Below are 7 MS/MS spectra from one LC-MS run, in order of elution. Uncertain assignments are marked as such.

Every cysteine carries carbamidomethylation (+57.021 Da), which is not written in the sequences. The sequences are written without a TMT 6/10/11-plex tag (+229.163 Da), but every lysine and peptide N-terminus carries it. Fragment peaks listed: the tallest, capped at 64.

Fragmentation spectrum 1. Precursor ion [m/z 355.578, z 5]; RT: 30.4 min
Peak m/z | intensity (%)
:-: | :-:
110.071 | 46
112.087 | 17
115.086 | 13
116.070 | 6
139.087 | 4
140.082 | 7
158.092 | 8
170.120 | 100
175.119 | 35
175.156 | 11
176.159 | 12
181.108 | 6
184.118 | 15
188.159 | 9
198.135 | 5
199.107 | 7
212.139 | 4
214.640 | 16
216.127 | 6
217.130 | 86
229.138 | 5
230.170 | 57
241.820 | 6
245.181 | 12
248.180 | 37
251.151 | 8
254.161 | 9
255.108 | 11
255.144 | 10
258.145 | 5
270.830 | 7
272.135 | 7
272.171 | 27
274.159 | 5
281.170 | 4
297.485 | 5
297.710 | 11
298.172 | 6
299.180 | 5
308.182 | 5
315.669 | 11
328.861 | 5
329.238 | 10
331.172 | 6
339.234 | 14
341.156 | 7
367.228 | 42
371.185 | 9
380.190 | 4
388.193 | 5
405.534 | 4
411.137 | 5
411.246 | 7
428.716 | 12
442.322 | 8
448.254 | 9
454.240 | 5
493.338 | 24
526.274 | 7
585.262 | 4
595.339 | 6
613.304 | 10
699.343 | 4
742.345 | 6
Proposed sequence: HLDRS(ph)PESDRPR (confident, 99%)
Intensity explained: 44%; Bond coverage: 9 of 11; From protein: RNA-binding protein 15 (RBM15, Q96T37); Measured neutral mass: 1772.854 Da
Fragment annotation:
y1: 175.119
y2: 272.171
y3 2+: 214.640
y5 2+: 315.669
y6 2+: 380.190
y7 2+: 428.716
b1: 367.228
b1 2+: 184.118
b3: 595.339
b3 2+: 298.172
b4 3+: 251.151
y1-NH3: 158.092
y2-H2O: 254.161
y2-NH3: 255.144
y3-NH3: 411.246
y4-NH3: 526.274
y5-NH3: 613.304
y6-NH3: 742.345
y6-H2O 2+: 371.185
a1: 339.234
internal-PESDR: 585.262
H immonium: 110.071
R-NH3 immonium: 112.087
whole tag: 230.170

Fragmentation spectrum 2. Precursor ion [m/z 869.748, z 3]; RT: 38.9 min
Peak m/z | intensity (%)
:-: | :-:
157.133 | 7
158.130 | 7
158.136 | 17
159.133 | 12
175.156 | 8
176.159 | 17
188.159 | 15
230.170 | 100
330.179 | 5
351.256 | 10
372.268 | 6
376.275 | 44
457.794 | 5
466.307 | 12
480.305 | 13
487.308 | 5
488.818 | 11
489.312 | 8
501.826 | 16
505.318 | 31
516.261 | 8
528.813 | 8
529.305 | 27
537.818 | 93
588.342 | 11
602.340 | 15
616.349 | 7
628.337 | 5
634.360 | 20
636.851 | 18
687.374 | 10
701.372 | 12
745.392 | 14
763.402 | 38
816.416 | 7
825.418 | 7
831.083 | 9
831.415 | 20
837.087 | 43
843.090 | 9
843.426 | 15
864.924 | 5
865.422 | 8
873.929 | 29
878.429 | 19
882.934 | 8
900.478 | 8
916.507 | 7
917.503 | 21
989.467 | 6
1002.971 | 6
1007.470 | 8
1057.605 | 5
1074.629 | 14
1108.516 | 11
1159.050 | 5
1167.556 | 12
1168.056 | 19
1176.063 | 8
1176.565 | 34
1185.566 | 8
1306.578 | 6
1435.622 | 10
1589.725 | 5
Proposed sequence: KRSEDES(ph)ETEDEEEK (confident, 99%)
Intensity explained: 61%; Bond coverage: 11 of 14; From protein: DNA replication licensing factor MCM3 (MCM3, P25205); Measured neutral mass: 2606.222 Da
Fragment annotation:
y1: 376.275
y2: 505.318
y3: 634.360
y4: 763.402
y5: 878.429
y6: 1007.470
y7: 1108.516
b2 2+: 372.268
b4 2+: 480.305
b5: 1074.629
b5 2+: 537.818
b6 2+: 602.340
y2-H2O: 487.308
y3-H2O: 616.349
y4-H2O: 745.392
y6-H2O: 989.467
y9-H3PO4: 1306.578
y10-H3PO4: 1435.622
b5-NH3: 1057.605
b5-H2O 2+: 528.813
b5-NH3 2+: 529.305
b7-H3PO4 2+: 636.851
b8-H3PO4 2+: 701.372
b10-H3PO4 2+: 816.416
b11-H3PO4 2+: 873.929
b13-H3PO4 2+: 1002.971
precursor-H3PO4 3+: 837.087
whole tag: 230.170

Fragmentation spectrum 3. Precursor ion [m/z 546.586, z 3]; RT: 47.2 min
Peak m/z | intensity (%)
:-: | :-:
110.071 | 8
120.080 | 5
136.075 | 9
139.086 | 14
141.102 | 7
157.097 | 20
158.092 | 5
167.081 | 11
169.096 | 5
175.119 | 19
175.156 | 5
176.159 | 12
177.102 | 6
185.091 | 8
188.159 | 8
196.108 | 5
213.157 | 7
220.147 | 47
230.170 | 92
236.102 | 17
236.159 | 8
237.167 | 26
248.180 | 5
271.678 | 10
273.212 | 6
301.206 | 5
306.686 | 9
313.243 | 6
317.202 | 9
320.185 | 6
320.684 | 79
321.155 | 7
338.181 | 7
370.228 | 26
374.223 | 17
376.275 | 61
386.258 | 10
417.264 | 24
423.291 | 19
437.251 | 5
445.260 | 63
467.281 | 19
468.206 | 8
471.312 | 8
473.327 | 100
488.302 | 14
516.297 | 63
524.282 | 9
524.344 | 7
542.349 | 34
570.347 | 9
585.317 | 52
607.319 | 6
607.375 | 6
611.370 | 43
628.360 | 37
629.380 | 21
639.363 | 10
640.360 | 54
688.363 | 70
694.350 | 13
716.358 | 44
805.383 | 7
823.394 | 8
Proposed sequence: SGAAS(ph)MPSS(ph)PK (probable, 95%)
Intensity explained: 46%; Bond coverage: 6 of 10; From protein: Pleckstrin homology-like domain family B member 2 (PHLDB2, Q86SQ0); Measured neutral mass: 1636.736 Da
Fragment annotation:
y1: 376.275
y2: 473.327
y2 2+: 237.167
b1: 317.202
b2: 374.223
b3: 445.260
b4: 516.297
y3-H3PO4: 542.349
y3-H3PO4 2+: 271.678
y4-H3PO4: 629.380
b5-H3PO4: 585.317
b6-H3PO4: 716.358
a3: 417.264
a4: 488.302
whole tag: 230.170

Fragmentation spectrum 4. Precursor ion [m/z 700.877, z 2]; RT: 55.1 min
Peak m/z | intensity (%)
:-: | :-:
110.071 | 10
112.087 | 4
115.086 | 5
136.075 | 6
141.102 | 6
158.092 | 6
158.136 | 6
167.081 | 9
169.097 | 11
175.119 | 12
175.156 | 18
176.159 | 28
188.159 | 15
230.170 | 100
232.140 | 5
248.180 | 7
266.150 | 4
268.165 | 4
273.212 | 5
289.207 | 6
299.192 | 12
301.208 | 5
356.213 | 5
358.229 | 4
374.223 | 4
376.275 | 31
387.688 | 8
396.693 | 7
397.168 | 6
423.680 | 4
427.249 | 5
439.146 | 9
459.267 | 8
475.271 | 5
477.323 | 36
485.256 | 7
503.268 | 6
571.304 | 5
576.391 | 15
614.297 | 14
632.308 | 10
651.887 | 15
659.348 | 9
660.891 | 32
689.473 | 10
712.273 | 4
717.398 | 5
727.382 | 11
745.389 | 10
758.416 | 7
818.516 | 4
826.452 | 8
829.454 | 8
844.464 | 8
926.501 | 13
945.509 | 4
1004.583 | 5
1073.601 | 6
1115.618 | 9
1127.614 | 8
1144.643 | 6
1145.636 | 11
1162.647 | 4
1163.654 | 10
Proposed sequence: S(ph)EGLEISK (possible, 55%); S(ph)EGELISK (unlikely, 35%)
The peaks leave doubt about the order of one residue pair.
Measured neutral mass: 1399.739 Da
Fragment annotation (top candidate):
y1: 376.275
y3: 576.391
y5: 818.516
y7: 1004.583
b1: 397.168
b3-H3PO4: 485.256
b5-H3PO4: 727.382
precursor-H3PO4 2+: 651.887
whole tag: 230.170

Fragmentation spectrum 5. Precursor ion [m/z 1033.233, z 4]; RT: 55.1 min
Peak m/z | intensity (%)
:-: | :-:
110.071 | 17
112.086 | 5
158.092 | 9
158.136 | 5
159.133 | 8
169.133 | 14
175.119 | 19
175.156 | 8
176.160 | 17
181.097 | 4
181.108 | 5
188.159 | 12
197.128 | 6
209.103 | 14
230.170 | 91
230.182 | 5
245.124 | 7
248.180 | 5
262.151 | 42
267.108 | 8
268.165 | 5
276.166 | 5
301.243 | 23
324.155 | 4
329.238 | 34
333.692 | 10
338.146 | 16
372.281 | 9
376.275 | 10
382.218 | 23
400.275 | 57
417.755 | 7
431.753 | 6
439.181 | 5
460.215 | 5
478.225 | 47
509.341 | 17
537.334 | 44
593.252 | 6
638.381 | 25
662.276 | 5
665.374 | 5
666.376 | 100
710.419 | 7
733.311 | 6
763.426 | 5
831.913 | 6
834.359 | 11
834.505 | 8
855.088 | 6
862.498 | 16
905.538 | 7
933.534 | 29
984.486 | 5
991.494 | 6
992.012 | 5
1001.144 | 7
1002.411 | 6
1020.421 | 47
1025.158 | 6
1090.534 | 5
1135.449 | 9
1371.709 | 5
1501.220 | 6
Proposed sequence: VAHEPVAPPEDKES(ph)ESEAKVDGETAS(ph)DSESR (possible, 50%); VAHEPVAPPEDKESES(ph)EAKVDGETAS(ph)DSESR (possible, 45%)
These differ only in where the modification sits.
From protein: Phosphatidate cytidylyltransferase 2 (CDS2, O95674); Measured neutral mass: 4128.903 Da
Fragment annotation (top candidate):
y1: 175.119
y2: 262.151
y4: 478.225
y5: 593.252
b1: 329.238
b2: 400.275
b3: 537.334
b4: 666.376
b4 2+: 333.692
b5: 763.426
b5 2+: 382.218
b6: 862.498
b6 2+: 431.753
b7: 933.534
b11: 1371.709
y1-NH3: 158.092
y2-NH3: 245.124
y4-H2O: 460.215
y6-H3PO4: 662.276
y7-H3PO4: 733.311
y8-H3PO4: 834.359
y10-H3PO4: 1020.421
y11-H3PO4: 1135.449
y14-H3PO4 2+: 831.913
a1: 301.243
a2: 372.281
a3: 509.341
a4: 638.381
a6: 834.505
a7: 905.538
internal-PV-CO: 169.133
internal-AH-CO: 181.108
internal-PV: 197.128
internal-AH: 209.103
internal-HE: 267.108
internal-PVA: 268.165
internal-PPE: 324.155
internal-AHE: 338.146
internal-PPED: 439.181
H immonium: 110.071
R-NH3 immonium: 112.086
whole tag: 230.170

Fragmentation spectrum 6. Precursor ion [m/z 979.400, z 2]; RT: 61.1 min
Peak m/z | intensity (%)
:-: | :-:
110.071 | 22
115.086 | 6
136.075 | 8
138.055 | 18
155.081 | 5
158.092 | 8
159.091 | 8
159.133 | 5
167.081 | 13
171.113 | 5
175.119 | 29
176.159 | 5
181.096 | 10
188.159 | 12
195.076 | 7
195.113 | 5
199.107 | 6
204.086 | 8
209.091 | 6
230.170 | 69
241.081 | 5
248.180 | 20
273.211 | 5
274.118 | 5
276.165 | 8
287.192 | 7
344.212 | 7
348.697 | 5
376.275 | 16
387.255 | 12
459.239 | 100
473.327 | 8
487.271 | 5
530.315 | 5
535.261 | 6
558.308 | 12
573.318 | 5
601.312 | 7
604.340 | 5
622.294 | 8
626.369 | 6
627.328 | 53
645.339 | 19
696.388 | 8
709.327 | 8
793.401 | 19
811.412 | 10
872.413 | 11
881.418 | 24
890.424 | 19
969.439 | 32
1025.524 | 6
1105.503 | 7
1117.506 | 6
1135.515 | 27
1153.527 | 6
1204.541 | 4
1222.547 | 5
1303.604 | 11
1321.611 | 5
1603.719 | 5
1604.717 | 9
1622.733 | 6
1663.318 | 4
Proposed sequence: GGDVS(ph)PS(ph)PYSSSSWR (probable, 95%)
Intensity explained: 48%; Bond coverage: 9 of 14; From protein: Cyclin-dependent kinase 13 (CDK13, Q14004); Measured neutral mass: 1956.785 Da
Fragment annotation:
y1: 175.119
y4: 535.261
y5: 622.294
y6: 709.327
y8: 969.439
b1: 287.192
b2: 344.212
b3: 459.239
b4: 558.308
y1-NH3: 158.092
y10-H3PO4: 1135.515
b5-H3PO4: 627.328
a4: 530.315
Y immonium: 136.075
W immonium: 159.091
whole tag: 230.170

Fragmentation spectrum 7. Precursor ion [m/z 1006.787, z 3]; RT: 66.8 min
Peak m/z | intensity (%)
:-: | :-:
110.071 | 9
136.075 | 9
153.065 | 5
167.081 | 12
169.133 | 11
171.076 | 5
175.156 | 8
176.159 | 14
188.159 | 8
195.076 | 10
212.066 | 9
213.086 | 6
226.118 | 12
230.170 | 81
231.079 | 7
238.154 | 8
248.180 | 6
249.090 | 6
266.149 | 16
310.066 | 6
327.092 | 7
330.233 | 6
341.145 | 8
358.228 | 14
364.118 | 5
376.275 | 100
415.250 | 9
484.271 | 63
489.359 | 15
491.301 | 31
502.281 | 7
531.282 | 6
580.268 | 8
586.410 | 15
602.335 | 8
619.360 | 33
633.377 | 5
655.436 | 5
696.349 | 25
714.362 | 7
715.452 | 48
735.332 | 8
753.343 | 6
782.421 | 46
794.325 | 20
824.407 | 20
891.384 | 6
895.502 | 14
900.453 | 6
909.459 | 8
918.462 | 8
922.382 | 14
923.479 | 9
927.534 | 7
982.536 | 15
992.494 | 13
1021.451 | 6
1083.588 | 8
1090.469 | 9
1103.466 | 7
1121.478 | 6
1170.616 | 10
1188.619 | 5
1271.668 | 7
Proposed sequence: QGS(ph)PDQVS(ph)PVSEM(ox)TSTSLYQDK (confident, 98%)
Intensity explained: 63%; Bond coverage: 14 of 21; From protein: Microtubule-associated protein 1B (MAP1B, P46821); Measured neutral mass: 3017.339 Da
Fragment annotation:
y1: 376.275
y2: 491.301
y3: 619.360
y4: 782.421
y5: 895.502
y6: 982.536
y7: 1083.588
y8: 1170.616
y9: 1271.668
b1: 358.228
b2: 415.250
b5: 794.325
b6: 922.382
b7: 1021.451
y3-NH3: 602.335
b3-H3PO4: 484.271
b5-H3PO4: 696.349
b6-H3PO4: 824.407
b7-H3PO4: 923.479
b8-H3PO4: 1090.469
a1: 330.233
internal-PD: 213.086
internal-M(ox)T-H2O: 231.079
internal-M(ox)T: 249.090
internal-PDQ: 341.145
internal-SEM(ox): 364.118
Y immonium: 136.075
whole tag: 230.170

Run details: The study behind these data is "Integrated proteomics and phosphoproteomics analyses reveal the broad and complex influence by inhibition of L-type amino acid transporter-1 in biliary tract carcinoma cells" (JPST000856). The sample is from Homo sapiens. Experimental condition: strain: KKU-100; material: biliary tract cancer cells; extract: IMAC phosphopeptide enrichment. Enzymatic digestion was performed using trypsin. Instrument of acquisition: Q Exactive.